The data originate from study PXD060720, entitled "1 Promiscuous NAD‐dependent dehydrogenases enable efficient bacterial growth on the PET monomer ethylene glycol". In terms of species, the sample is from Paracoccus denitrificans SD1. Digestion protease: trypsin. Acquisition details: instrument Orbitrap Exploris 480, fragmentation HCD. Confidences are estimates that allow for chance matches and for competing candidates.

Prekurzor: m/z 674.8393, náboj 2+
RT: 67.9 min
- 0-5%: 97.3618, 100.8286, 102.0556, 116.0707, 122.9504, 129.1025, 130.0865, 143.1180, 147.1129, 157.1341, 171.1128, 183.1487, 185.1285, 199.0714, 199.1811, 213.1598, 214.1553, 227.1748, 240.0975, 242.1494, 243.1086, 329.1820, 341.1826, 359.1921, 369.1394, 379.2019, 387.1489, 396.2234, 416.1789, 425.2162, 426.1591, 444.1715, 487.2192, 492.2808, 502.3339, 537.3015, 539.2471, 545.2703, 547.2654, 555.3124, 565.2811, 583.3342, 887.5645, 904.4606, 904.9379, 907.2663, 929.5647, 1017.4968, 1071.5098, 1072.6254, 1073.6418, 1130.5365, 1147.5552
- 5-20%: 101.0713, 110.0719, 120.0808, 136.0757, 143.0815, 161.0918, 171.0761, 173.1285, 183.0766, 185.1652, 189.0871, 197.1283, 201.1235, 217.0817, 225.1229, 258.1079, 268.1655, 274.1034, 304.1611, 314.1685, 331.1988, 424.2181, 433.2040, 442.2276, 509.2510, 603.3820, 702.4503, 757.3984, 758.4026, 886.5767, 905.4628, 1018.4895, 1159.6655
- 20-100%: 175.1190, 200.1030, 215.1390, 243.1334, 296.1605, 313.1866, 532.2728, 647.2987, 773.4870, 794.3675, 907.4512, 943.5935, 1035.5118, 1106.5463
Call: ELAQIFDVEER (99%)
Modifications: none
Formula: C59H93N15O21
Calculated mass: 1347.6670 Da
Mass error: -2.2 ppm
Explained intensity: 63%
Bond coverage: 9 of 10
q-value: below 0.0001
Source protein: Periplasmic binding protein (Pden_2980, A1B6B9)
Protein's organism: Paracoccus denitrificans
Observed mass: 1347.664 Da
Peak annotations:
m/z 175.1190: y1
m/z 304.1611: y2
m/z 433.2040: y3
m/z 532.2728: y4
m/z 647.2987: y5
m/z 794.3675: y6
m/z 907.4512: y7
m/z 1035.5118: y8
m/z 1106.5463: y9
m/z 243.1334: b2
m/z 314.1685: b3
m/z 442.2276: b4
m/z 555.3124: b5
m/z 416.1789: y3-NH3
m/z 1017.4968: y8-H2O
m/z 1018.4895: y8-NH3
m/z 509.2510: y8-H2O 2+
m/z 225.1229: b2-H2O
m/z 296.1605: b3-H2O
m/z 424.2181: b4-H2O
m/z 537.3015: b5-H2O
m/z 102.0556: a1
m/z 215.1390: a2
m/z 157.1341: int(LA-CO)
m/z 185.1285: int(LA)
m/z 200.1030: int(AQ)
m/z 214.1553: int(QI-CO)
m/z 242.1494: int(QI)
m/z 313.1866: int(LAQ)
m/z 101.0713: immonium Q
m/z 120.0808: immonium F
Further peaks fit a co-eluting peptide: STSEGIAVTTLLR [z=2] - b2 189.0871, y4 502.3339, y5 603.3820, y6 702.4503, y7 773.4870, y8 886.5767, y9 943.5935, y11 1159.6655